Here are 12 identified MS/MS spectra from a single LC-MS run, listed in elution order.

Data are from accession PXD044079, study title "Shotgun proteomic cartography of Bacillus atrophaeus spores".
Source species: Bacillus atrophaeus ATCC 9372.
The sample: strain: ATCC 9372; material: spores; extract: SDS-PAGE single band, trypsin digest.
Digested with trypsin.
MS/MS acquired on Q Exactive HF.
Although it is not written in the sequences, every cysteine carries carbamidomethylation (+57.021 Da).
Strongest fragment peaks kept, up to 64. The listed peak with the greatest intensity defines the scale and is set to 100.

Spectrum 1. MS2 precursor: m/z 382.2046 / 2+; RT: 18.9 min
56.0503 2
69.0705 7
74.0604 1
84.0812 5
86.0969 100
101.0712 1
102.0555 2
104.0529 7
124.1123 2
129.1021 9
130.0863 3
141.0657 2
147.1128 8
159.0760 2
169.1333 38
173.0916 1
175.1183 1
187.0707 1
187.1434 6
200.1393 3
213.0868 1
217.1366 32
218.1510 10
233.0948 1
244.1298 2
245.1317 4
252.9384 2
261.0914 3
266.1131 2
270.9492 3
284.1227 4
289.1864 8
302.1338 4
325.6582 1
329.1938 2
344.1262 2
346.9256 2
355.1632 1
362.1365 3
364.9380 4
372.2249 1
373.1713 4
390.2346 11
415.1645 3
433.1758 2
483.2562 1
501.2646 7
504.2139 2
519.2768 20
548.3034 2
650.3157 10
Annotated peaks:
74.0604 → imm(T)
84.0812 → imm(K-NH3)
86.0969 → imm(L/I)
102.0555 → imm(E)
104.0529 → imm(M)
129.1021 → y1-H2O
130.0863 → y1-NH3
147.1128 → y1
173.0916 → int(TA)
200.1393 → y2-H2O
217.1366 → a2
218.1510 → y2
233.0948 → int(ME-CO)
244.1298 → int(TAA)
245.1317 → b2
261.0914 → int(ME)
284.1227 → int(ETA-H2O)
289.1864 → y3
302.1338 → int(ETA)
344.1262 → int(MET-H2O)
362.1365 → int(MET)
372.2249 → y4-H2O
373.1713 → int(ETAA)
390.2346 → y4
433.1758 → int(META)
501.2646 → y5-H2O
519.2768 → y5
650.3157 → y6
Rank 1: IMETAAK [99%]
Bond coverage: 6 of 6
Neutral mass: 762.395 Da

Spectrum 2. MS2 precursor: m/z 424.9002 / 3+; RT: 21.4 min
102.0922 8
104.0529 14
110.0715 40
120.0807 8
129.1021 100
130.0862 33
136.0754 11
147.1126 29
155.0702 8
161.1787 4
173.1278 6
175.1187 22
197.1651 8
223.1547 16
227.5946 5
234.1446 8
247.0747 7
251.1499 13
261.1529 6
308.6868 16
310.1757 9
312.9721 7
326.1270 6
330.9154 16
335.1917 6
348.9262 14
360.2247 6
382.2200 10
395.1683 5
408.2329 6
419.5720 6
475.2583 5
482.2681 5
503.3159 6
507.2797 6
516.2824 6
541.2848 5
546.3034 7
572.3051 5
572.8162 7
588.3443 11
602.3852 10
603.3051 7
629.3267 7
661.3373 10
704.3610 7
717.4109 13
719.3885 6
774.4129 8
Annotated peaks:
110.0715 → imm(H)
120.0807 → imm(F)
129.1021 → y1-H2O
130.0862 → y1-NH3
147.1126 → y1
223.1547 → a2
234.1446 → y2
251.1499 → b2
335.1917 → y3
541.2848 → int(KQHF)
629.3267 → y5
Rank 1: HLKQHFFTSK [99%]
Bond coverage: 5 of 9
Neutral mass: 1271.679 Da
Probable second peptide in the scan: KGSGELTDQVNK (3+, m/z 425.89): y2 261.1529, y3 360.2247, b6 572.3051, y5 603.3051, y6 704.3610

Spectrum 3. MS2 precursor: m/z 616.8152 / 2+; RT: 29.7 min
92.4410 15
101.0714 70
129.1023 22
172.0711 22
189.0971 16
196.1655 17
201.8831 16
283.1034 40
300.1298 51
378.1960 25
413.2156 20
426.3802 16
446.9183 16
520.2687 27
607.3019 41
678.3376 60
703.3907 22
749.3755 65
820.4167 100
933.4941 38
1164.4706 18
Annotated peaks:
101.0714 → imm(Q)
129.1023 → y1-H2O
172.0711 → b2
283.1034 → b3-NH3
300.1298 → b3
378.1960 → y4
413.2156 → b4
520.2687 → y6
607.3019 → y7
678.3376 → y8
749.3755 → y9
820.4167 → y10
933.4941 → y11
Rank 1: GNQLAAASAASGSK [99%]
Bond coverage: 8 of 13
Neutral mass: 1231.616 Da

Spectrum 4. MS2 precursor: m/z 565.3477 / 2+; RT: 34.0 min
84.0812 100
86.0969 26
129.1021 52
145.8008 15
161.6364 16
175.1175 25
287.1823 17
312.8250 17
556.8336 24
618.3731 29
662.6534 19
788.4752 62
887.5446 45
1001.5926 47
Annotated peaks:
84.0812 → imm(K-NH3)
86.0969 → imm(L/I)
175.1175 → y1
556.8336 → parent-NH3++
618.3731 → y5
788.4752 → y7
887.5446 → y8
1001.5926 → y9
Rank 1: KNVGLALMKR [99%]
Bond coverage: 5 of 9
Neutral mass: 1128.681 Da

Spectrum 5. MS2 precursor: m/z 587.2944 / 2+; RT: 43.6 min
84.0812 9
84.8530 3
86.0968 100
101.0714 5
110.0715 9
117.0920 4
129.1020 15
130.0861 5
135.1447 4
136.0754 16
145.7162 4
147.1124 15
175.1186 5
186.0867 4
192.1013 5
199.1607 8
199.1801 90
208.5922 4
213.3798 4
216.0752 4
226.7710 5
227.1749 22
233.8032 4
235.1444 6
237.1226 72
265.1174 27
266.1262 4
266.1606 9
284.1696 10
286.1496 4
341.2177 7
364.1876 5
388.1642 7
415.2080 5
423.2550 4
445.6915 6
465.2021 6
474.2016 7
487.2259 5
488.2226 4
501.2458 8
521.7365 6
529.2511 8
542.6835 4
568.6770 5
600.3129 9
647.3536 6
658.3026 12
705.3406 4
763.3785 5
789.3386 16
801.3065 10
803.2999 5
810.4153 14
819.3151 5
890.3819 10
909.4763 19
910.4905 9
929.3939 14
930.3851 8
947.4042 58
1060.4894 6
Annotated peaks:
84.0812 → imm(K-NH3)
86.0968 → imm(L/I)
110.0715 → imm(H)
129.1020 → y1-H2O
130.0861 → y1-NH3
147.1124 → y1
199.1801 → a2
227.1749 → b2
266.1606 → y2-H2O
284.1696 → y2
415.2080 → y3
445.6915 → y7++
465.2021 → y8-H2O++
474.2016 → y8++
521.7365 → y9-H2O++
529.2511 → y4
658.3026 → y5
789.3386 → y6
890.3819 → y7
929.3939 → y8-H2O
930.3851 → y8-NH3
947.4042 → y8
1060.4894 → y9
Rank 1: LLGTMENMHK [99%]
Bond coverage: 9 of 9
Neutral mass: 1172.574 Da

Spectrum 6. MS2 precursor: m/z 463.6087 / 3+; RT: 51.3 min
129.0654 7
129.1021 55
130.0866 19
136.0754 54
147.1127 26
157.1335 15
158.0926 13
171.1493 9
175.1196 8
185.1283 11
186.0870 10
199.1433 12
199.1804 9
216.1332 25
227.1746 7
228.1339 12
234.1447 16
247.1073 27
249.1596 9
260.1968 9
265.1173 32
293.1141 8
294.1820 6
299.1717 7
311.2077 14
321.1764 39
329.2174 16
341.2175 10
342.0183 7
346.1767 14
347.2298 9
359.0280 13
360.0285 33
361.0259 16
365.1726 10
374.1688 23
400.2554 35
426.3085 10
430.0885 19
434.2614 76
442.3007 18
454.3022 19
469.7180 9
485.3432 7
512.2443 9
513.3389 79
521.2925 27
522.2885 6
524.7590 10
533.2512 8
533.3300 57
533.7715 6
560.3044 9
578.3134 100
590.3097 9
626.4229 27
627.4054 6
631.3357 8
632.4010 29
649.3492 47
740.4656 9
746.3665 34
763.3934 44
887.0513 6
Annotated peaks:
129.0654 → int(AG)
129.1021 → y1-H2O
130.0866 → y1-NH3
147.1127 → y1
157.1335 → int(IA-CO)
158.0926 → int(NA-CO)
185.1283 → int(IA)
186.0870 → int(NA)
199.1804 → int(II-CO)
216.1332 → b2
227.1746 → int(II)
228.1339 → int(IN)
260.1968 → y2
299.1717 → int(AIN)
311.2077 → b3-H2O
329.2174 → b3
347.2298 → y3
426.3085 → int(KIIA)
434.2614 → y4
442.3007 → b4
485.3432 → a5
513.3389 → b5
521.2925 → y5
522.2885 → y11-NH3++
560.3044 → y6-H2O
578.3134 → y6
626.4229 → b6
631.3357 → y7-H2O
649.3492 → y7
740.4656 → b7
746.3665 → y8-NH3
763.3934 → y8
Rank 1: SKIIAINAGSSSLK [99%]
Bond coverage: 12 of 13
Neutral mass: 1387.804 Da

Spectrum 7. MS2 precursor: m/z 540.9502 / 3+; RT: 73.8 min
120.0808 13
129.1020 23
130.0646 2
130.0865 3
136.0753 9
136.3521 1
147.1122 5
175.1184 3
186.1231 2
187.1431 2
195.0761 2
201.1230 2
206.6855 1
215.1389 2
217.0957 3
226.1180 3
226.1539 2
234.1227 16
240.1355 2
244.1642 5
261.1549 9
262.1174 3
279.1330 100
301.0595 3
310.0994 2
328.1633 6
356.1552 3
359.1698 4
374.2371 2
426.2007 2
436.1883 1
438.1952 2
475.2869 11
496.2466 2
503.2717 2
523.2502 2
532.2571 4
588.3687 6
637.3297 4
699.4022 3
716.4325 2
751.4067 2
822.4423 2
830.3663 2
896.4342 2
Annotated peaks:
129.1020 → y1-H2O
130.0865 → y1-NH3
136.0753 → imm(Y)
147.1122 → y1
195.0761 → b2-NH3
261.1549 → y2
310.0994 → b3-NH3
374.2371 → y3
438.1952 → b4-NH3
475.2869 → y4
588.3687 → y5
699.4022 → y6-NH3
716.4325 → y6
Rank 1: NPDKWYTQITINK [99%]
Bond coverage: 6 of 12
Neutral mass: 1619.829 Da

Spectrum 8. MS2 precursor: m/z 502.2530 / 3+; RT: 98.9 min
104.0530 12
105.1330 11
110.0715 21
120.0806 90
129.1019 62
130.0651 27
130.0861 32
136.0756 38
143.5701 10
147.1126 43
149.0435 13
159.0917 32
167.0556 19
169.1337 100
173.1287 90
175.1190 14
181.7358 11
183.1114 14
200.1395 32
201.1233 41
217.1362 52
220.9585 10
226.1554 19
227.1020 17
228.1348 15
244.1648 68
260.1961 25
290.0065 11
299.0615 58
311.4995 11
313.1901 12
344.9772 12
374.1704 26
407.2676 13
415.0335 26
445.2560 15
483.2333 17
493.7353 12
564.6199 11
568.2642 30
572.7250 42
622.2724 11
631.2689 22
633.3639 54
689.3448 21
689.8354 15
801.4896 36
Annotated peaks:
120.0806 → imm(F)
129.1019 → y1-H2O
130.0861 → y1-NH3
147.1126 → y1
159.0917 → imm(W)
200.1395 → a2
228.1348 → b2
260.1961 → y2
374.1704 → int(PEF)
407.2676 → y3
633.3639 → y5
Rank 1: NISGANWEPEFIK [90%]
Bond coverage: 5 of 12
Neutral mass: 1503.737 Da

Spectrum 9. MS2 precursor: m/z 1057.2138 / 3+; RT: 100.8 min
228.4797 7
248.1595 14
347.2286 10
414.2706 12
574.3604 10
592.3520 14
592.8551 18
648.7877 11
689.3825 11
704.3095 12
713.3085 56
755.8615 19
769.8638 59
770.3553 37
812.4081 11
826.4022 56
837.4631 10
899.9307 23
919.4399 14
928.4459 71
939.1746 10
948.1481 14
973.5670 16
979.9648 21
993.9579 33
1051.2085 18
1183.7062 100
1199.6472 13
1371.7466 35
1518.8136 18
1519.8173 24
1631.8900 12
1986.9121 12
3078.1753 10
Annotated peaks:
248.1595 → y2
347.2286 → y3
574.3604 → y5
592.3520 → y11++
592.8551 → y11++ isotope
689.3825 → y6
704.3095 → b13-H2O++
713.3085 → b13++
769.8638 → b14++
826.4022 → b15++
899.9307 → b16++
919.4399 → b17-H2O++
928.4459 → b17++
973.5670 → y9
993.9579 → b18++
1051.2085 → parent-H2O+++
1183.7062 → y11
1199.6472 → y22++
1371.7466 → y13
1518.8136 → y14
1519.8173 → y14 isotope
1631.8900 → y15
1986.9121 → b18
Rank 1: ELDEAVDSRSEHGLLFGMPIGVKDNIVTK [90%]
Bond coverage: 12 of 28
Neutral mass: 3168.620 Da

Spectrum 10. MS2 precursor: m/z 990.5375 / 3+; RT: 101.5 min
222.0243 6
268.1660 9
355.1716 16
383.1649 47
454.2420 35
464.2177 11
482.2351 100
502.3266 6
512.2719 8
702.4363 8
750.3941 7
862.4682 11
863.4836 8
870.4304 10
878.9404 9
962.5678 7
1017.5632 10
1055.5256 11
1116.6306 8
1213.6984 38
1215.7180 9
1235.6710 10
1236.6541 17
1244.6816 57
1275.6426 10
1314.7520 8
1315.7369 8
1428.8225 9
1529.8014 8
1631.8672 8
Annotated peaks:
268.1660 → int(PGI)
355.1716 → a4
383.1649 → b4
454.2420 → a5
464.2177 → b5-H2O
482.2351 → b5
502.3266 → y4
512.2719 → int(PVSLD)
702.4363 → y6
862.4682 → b9
870.4304 → b17-NH3++
878.9404 → b17++
1017.5632 → y9
1116.6306 → y10
1213.6984 → y11
1235.6710 → y23-H2O++
1244.6816 → y23++
1314.7520 → y12
1428.8225 → y13
Rank 1: TSGHVPGIIYGKETTNTPVSLDSIELIK [90%]
Bond coverage: 10 of 27
Neutral mass: 2968.591 Da

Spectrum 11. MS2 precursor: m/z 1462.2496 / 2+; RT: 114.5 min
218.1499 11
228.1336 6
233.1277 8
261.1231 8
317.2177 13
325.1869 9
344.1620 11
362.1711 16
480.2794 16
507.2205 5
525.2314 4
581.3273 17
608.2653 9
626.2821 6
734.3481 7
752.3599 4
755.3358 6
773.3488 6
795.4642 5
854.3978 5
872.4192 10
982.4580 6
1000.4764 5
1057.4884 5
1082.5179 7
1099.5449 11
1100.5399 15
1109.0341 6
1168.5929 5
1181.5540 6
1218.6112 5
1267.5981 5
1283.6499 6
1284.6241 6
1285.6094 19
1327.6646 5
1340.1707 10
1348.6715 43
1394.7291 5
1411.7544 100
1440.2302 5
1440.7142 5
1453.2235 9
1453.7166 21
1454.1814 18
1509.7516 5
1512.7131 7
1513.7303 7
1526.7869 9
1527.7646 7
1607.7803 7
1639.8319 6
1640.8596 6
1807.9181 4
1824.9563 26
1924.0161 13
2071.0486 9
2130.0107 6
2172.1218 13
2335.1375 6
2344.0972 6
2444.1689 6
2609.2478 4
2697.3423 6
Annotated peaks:
218.1499 → y2
228.1336 → b2
233.1277 → int(PY-CO)
261.1231 → int(PY)
317.2177 → y3
325.1869 → b3
344.1620 → int(PYT-H2O)
362.1711 → int(PYT)
480.2794 → y4
525.2314 → int(PYTY)
581.3273 → y5
626.2821 → int(PYTYT)
734.3481 → b6-H2O
752.3599 → b6
773.3488 → int(PYTYTF)
795.4642 → y7
982.4580 → b8-H2O
1000.4764 → b8
1082.5179 → b9-NH3
1099.5449 → b9
1100.5399 → b9 isotope
1218.6112 → y21++
1267.5981 → b11-NH3
1284.6241 → b11
1340.1707 → y23-NH3++
1348.6715 → y23++
1394.7291 → y12-NH3
1411.7544 → y12
1453.2235 → parent-H2O++
1453.7166 → parent-NH3++
1509.7516 → y13-NH3
1526.7869 → y13
1807.9181 → y16-NH3
1824.9563 → y16
1924.0161 → y17
2172.1218 → y19
Rank 1: NLPYTYTFVGQLDPFRSETLTYVAK [99%]
Bond coverage: 14 of 24
Neutral mass: 2922.485 Da

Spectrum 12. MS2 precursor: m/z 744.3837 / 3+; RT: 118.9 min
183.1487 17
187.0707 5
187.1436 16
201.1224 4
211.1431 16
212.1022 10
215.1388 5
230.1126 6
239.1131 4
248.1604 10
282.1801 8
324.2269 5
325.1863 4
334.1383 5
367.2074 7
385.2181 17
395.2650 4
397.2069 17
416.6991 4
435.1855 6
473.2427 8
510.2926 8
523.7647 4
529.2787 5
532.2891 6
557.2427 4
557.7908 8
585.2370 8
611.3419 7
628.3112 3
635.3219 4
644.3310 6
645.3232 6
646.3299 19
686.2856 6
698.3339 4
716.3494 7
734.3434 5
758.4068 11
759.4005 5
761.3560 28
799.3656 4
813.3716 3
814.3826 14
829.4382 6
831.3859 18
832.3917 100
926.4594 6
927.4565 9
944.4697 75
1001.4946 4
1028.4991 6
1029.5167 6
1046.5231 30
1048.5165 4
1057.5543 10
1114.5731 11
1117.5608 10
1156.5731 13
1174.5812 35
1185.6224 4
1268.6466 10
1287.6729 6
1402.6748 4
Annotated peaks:
183.1487 → a2
187.0707 → int(AD)
187.1436 → int(TI-CO)
211.1431 → b2
212.1022 → int(GAT-H2O)
215.1388 → int(TI)
230.1126 → int(GAT)
239.1131 → int(HT)
248.1604 → y2
282.1801 → int(PLA)
324.2269 → b3
334.1383 → int(FAD)
367.2074 → y3-H2O
385.2181 → y3
395.2650 → b4
397.2069 → int(PLAD)
416.6991 → y7++
435.1855 → int(ADTF)
473.2427 → y8++
510.2926 → b5
523.7647 → y9++
532.2891 → y4
611.3419 → b6
628.3112 → y5-H2O
644.3310 → y12++
645.3232 → int(PLADTF)
646.3299 → y5
758.4068 → b7
761.3560 → y6
814.3826 → y7-H2O
829.4382 → b8
832.3917 → y7
926.4594 → b9-H2O
927.4565 → y8-H2O
944.4697 → b9
1046.5231 → y9
1057.5543 → b10
1114.5731 → b11
1117.5608 → y10
1156.5731 → y11-H2O
1174.5812 → y11
1185.6224 → b12
1268.6466 → b13-H2O
1287.6729 → y12
Rank 1: LPLADTFADIGATIADNFHTK [90%]; else PLLADTFADIGATIADNFHTK [5%]
These differ by one swap of neighbours.
Bond coverage: 18 of 20
Neutral mass: 2230.129 Da